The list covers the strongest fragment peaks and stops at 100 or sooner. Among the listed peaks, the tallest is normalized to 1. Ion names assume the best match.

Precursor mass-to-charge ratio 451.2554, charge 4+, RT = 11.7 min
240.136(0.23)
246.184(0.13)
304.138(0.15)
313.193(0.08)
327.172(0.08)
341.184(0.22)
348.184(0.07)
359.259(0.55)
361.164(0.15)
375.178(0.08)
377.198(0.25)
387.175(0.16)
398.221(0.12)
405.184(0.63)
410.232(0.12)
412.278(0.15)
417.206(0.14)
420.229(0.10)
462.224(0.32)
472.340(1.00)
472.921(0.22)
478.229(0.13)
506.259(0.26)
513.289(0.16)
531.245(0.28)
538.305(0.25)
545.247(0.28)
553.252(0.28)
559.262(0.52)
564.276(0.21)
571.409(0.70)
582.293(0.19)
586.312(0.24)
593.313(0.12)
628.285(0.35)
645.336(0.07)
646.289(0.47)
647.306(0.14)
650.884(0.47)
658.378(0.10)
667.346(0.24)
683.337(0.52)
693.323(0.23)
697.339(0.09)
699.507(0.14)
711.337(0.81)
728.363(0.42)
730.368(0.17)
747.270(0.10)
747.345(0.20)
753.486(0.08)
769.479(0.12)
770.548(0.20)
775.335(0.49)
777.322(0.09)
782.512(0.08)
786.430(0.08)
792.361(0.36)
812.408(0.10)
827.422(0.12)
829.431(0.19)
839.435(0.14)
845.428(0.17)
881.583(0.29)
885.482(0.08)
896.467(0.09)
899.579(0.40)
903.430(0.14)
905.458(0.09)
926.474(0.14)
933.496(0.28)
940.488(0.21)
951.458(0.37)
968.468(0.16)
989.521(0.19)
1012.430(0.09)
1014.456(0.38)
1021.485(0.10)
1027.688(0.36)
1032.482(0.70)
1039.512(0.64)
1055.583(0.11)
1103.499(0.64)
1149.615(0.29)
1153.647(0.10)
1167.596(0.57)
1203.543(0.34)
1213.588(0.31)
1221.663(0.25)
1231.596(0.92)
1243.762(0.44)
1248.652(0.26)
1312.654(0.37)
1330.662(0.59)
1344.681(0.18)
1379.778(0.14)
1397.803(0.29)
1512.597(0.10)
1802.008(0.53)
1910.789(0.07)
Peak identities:
* 246.18 = y2 +VK
* 359.26 = y3 +L
* 472.34 = y4 +I
* 571.41 = y5 +V
* 699.51 = y6 +K
* 770.55 = y7 +A
* 899.58 = y8 +E
* 1027.69 = y9 +K
* 1243.76 = y11 +SE
* 650.88 = y12 2+ +G
* 1397.80 = y13 +P
* 304.14 = b2 +M[Oxidation]R
* 405.18 = b3 +T
* 559.26 = b5 +PG
* 646.29 = b6 +S
* 775.34 = b7 +E
* 903.43 = b8 +K
* 1032.48 = b9 +E
* 1103.50 = b10 +A
* 1231.60 = b11 +K
* 1330.66 = b12 +V
* 881.58 = y8-H2O
* 1379.78 = y13-H2O
* 341.18 = b3-CH4SO
* 387.18 = b3-H2O
* 582.29 = b6-CH4SO
* 628.29 = b6-H2O
* 711.34 = b7-CH4SO
* 839.44 = b8-CH4SO
* 968.47 = b9-CH4SO
* 1014.46 = b9-H2O
* 1039.51 = b10-CH4SO
* 1167.60 = b11-CH4SO
* 1213.59 = b11-H2O
* 1312.65 = b12-H2O
* 377.20 = a3
* 747.35 = a7
* 1802.01 = precursor
First choice: M[Oxidation]RTPGSEKEAKVILVK
Probability: 0.99
Share of listed intensity explained: 59%; Bonds covered: 13 of 15; From protein: A-kinase anchor protein 5 (Akap5, P24587); Protein positions: 218-233; Species: Rattus norvegicus

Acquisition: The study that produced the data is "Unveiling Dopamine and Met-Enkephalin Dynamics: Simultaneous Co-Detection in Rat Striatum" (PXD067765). The sample material stems from Rattus norvegicus. The sample: material: striatal slice releasate; extract: C18 microbead capture. Proteolytic digestion was not part of the sample preparation. What were the spectra measured on? timsTOF Pro 2.